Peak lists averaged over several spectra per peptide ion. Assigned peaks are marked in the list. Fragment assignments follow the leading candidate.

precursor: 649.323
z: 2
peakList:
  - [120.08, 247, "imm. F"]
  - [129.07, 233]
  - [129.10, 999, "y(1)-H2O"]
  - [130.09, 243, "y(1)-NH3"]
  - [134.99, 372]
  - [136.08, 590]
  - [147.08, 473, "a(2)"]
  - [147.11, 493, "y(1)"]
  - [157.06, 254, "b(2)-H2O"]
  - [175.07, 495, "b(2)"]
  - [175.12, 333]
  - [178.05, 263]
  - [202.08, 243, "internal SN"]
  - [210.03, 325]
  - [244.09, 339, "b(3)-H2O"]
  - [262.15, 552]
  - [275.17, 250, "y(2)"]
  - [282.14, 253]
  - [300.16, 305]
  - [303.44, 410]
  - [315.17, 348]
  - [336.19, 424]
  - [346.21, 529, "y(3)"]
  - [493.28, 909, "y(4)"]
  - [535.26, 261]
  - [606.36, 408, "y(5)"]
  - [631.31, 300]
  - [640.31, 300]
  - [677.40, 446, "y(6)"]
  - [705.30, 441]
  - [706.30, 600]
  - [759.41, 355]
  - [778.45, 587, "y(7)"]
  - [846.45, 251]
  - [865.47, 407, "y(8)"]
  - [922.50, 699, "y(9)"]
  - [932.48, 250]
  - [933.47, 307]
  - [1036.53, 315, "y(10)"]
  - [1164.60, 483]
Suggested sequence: SSSNGSTAIFAQK
Certainty: very high
Mods: none
Bonds covered: 11 of 12

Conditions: The sample derives from Escherichia coli. Fragmented by HCD.